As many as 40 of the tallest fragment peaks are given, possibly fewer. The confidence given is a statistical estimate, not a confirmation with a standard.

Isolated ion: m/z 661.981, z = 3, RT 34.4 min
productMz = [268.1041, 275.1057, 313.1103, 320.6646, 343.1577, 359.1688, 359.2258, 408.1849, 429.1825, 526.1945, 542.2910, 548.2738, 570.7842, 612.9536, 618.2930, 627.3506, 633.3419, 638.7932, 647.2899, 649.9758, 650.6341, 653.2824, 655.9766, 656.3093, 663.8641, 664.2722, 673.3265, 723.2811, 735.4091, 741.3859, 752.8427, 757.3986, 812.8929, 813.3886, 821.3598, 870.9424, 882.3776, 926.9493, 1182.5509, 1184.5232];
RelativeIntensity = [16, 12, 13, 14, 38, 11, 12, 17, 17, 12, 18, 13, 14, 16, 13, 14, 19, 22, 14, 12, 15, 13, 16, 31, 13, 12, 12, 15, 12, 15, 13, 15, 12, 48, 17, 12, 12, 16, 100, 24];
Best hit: MNLSNLQ[Deamidated]PAEGSTHNQNK [15%] or MN[Deamidated]LSNLQPAEGSTHNQNK [15%] or MNLSNLQPAEGSTHNQNK isolated at M+1 [5%] or something unlisted [65%]
Observed mass: 1982.921 Da
Ion assignments (top candidate): 320.6646 y5(2+), 359.1688 b3, 429.1825 b4-NH3, 647.2899 y12-H2O(2+), 655.9766 precursor-H2O(3+), 656.3093 y12(2+), 673.3265 b6, 813.3886 y15(2+), 926.9493 y17(2+), 1182.5509 y11

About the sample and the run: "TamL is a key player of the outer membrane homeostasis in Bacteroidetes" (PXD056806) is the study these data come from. Taxon: Flavobacterium johnsoniae. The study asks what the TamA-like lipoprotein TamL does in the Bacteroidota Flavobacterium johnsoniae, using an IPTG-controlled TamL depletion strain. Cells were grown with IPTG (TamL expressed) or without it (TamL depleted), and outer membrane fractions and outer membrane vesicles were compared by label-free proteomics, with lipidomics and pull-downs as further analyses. Conditions of this sample: medium: CYE medium. enzyme=trypsin. The instrument in this experiment was timsTOF Pro.